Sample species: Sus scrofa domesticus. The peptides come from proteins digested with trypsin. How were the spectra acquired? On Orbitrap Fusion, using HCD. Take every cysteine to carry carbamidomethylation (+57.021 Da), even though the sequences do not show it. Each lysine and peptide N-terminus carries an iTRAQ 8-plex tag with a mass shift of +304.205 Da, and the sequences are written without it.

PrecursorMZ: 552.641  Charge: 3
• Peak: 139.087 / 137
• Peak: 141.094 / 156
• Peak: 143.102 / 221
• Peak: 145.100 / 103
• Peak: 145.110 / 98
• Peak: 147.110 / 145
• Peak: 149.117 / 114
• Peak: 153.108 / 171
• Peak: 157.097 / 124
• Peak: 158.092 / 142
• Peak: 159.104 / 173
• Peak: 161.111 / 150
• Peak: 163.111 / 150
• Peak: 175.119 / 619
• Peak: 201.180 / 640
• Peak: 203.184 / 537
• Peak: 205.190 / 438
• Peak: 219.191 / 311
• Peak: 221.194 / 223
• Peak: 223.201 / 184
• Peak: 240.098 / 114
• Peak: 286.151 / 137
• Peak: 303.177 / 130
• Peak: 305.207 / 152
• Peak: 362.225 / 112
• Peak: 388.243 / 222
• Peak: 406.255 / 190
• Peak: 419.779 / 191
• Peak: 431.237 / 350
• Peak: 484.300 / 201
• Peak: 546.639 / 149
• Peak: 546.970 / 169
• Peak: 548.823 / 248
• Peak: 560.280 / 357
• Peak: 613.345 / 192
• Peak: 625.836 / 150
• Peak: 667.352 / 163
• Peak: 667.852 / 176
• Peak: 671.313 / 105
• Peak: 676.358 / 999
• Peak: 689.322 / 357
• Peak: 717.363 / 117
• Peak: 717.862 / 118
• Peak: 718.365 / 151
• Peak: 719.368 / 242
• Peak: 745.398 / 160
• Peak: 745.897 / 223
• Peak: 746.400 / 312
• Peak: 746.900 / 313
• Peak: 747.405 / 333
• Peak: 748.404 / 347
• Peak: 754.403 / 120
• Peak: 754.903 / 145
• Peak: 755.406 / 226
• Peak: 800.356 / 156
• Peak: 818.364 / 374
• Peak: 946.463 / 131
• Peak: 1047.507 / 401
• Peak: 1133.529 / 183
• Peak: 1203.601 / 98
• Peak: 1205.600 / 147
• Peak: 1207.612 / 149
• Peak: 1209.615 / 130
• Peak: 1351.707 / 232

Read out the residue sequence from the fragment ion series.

In neutral form, the 3+ precursor at m/z 552.641 has a mass of 1654.901 Da.

y ions, from the C-terminus, starting at water plus a proton (19.018):
y1 175.119: +156.101 = R
y2 303.177: +128.058 = Q
y3 431.237: +128.060 = Q
y4 560.280: +129.043 = E
y5 689.322: +129.042 = E
y6 818.364: +129.042 = E
Difference between MH+ and the last y ion: 837.54 = tentatively K(+304.21) + T, after taking off the terminal +304.21, order unknown

From these steps alone: [837.54]EEEQQR.

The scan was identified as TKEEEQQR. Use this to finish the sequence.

837.54 = [iTRAQ8plex]-TK[iTRAQ8plex] (calculated 837.553)
Peptide mass: 1654.910 Da (calculated).

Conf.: firm
Fragment annotation: 158.09 -> y1-NH3+, 175.12 -> y1+, 286.15 -> y2-NH3+, 303.18 -> y2+, 406.26 -> b1+, 419.78 -> b2++, 431.24 -> y3+, 484.30 -> b3++, 546.64 -> parent-H2O+++, 546.97 -> parent-NH3+++, 548.82 -> b4++, 560.28 -> y4+, 613.35 -> b5++, 625.84 -> y7++, 671.31 -> y5-H2O+, 689.32 -> y5+, 800.36 -> y6-H2O+, 818.36 -> y6+